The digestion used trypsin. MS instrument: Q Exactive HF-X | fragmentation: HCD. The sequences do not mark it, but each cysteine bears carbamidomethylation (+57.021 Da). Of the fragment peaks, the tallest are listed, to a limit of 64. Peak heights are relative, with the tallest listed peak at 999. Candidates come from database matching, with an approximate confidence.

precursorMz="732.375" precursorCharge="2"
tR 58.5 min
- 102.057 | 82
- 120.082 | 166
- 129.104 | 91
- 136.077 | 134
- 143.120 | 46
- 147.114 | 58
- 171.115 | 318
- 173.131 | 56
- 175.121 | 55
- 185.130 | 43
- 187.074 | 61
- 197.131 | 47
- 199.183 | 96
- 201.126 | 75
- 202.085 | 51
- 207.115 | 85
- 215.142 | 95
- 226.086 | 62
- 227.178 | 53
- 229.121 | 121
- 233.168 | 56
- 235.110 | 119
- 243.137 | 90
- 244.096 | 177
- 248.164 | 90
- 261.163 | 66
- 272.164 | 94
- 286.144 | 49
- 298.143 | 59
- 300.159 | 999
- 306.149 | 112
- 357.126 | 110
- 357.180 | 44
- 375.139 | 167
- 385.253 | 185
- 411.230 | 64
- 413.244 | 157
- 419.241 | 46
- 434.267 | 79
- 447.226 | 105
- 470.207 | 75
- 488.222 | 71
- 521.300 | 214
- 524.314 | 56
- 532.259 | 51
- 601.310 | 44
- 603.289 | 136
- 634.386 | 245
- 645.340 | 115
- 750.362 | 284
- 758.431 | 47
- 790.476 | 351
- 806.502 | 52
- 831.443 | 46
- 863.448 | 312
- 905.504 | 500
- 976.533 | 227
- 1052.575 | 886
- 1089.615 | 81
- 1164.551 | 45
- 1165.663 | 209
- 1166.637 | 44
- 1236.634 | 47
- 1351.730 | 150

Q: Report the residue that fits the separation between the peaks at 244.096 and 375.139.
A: The spacing comes out at 131.043. That corresponds to methionine (M), residue mass 131.040.

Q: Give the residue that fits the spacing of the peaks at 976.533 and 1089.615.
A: For a gap of 113.082, the match is leucine or isoleucine (L/I), with residue mass 113.084.

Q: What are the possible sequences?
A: ENMLLLFANENR
Confidence: 90%
Lower-ranked matches: n/a

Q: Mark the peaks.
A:
* 175.121 = y1 +R
* 532.259 = y4 +NEN
* 603.289 = y5 +A
* 750.362 = y6 +F
* 863.448 = y7 +L
* 976.533 = y8 +L
* 1089.615 = y9 +L
* 244.096 = b2 +EN
* 375.139 = b3 +M
* 488.222 = b4 +L
* 601.310 = b5 +L
* 226.086 = b2-H2O
* 357.126 = b3-H2O
* 102.057 = a1
* 120.082 = F immonium
Likely co-fragmented peptide: IGEIFDGVISSVTK (2+), giving y1 147.114, b2 171.115, y2 248.164, b3 300.159, b4 413.244, y4 434.267, y5 521.300, y6 634.386, y8 790.476, y9 905.504, y10 1052.575, y11 1165.663, y13 1351.730